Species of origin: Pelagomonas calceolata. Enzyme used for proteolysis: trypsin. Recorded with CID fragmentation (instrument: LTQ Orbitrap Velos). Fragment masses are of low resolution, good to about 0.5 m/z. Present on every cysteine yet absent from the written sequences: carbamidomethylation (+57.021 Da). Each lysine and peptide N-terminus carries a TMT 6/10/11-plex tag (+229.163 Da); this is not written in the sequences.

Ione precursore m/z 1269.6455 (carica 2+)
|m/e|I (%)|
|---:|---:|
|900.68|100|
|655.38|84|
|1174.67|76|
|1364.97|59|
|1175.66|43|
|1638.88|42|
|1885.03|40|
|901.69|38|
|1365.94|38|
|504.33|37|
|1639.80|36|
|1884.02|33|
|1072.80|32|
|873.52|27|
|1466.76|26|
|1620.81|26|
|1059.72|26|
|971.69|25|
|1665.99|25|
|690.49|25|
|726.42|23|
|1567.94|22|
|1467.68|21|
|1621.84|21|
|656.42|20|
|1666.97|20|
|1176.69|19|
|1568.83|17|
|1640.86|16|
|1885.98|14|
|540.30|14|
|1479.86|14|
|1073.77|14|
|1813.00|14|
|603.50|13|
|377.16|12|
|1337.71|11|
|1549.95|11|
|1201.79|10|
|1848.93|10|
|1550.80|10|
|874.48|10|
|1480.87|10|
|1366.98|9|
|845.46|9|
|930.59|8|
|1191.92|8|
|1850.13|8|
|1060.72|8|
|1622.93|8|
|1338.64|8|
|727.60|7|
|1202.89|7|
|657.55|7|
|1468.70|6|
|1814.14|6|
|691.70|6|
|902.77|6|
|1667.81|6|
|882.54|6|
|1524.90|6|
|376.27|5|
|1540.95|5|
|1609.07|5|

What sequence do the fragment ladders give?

Neutral precursor mass: 2537.276 Da, from m/z 1269.6455 at charge 2+.

The y ions, taken from the C-terminus, build up from water plus a proton (19.018):
y1 376.27: +357.25 = K(+229.16)
y? 504.33: +128.06 = tentatively Q, or A + G, order unknown
y? 603.50: +99.17 = V
y? 690.49: +86.99 = S
y? 900.68: +210.19 = tentatively L/I + P, order unknown
y? 971.69: +71.01 = A
y? 1072.80: +101.11 = T
y? 1201.79: +128.99 = E
y? 1364.97: +163.18 = Y
y? 1479.86: +114.89 = D
y? 1609.07: +129.21 = E
y? 1665.99: +56.92 = G
y? 1813.00: +147.01 = F
y? 1884.02: +71.02 = A
The gap from the last y ion to the whole peptide (MH+) is 654.26, which corresponds to a gap, not read here

The b ions, taken from the N-terminus, build up from a proton (1.007):
b2 540.30: +539.29 = tentatively F + Y, or M(+15.99) + Y, after taking off the terminal +229.16, order unknown
b3 655.38: +115.08 = D
b4 726.42: +71.04 = A
b5 873.52: +147.10 = F
b6 930.59: +57.07 = G
b7 1059.72: +129.13 = E
b8 1174.67: +114.95 = D
b9 1337.71: +163.04 = Y
b10 1466.76: +129.05 = E
b11 1567.94: +101.18 = T
b12 1638.88: +70.94 = A
b14 1848.93: +210.05 = tentatively L/I + P, order unknown

So far the sequence reads (539.29 Da)DAFGEDYETA(210.05 Da)SV(128.06 Da)K, with masses in place of the unread parts.

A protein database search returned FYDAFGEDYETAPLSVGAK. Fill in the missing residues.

539.29: [+229.1629]-FY, 539.295 by calculation
210.05: PL, 210.137 by calculation
128.06: GA, 128.059 by calculation
Peptide mass: 2537.273 Da (calculated).

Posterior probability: 99%
What each peak is:
376.27	y1
504.33	y3
603.50	y4
690.49	y5
900.68	y7
971.69	y8
1072.80	y9
1201.79	y10
1364.97	y11
1479.86	y12
1609.07	y13
1665.99	y14
1813.00	y15
1884.02	y16
540.30	b2
655.38	b3
726.42	b4
873.52	b5
930.59	b6
1059.72	b7
1174.67	b8
1337.71	b9
1466.76	b10
1567.94	b11
1638.88	b12
1848.93	b14
882.54	y7-H2O
1620.81	b12-H2O
845.46	a5
656.42	b3 M+1
727.60	b4 M+1
874.48	b5 M+1
901.69	y7 M+1
1060.72	b7 M+1
1073.77	y9 M+1
1175.66	b8 M+1
1202.89	y10 M+1
1338.64	b9 M+1
1365.94	y11 M+1
1467.68	b10 M+1
1480.87	y12 M+1
1568.83	b11 M+1
1621.84	b12-H2O M+1
1639.80	b12 M+1
1666.97	y14 M+1
1814.14	y15 M+1
1850.13	b14 M+1
1885.03	y16 M+1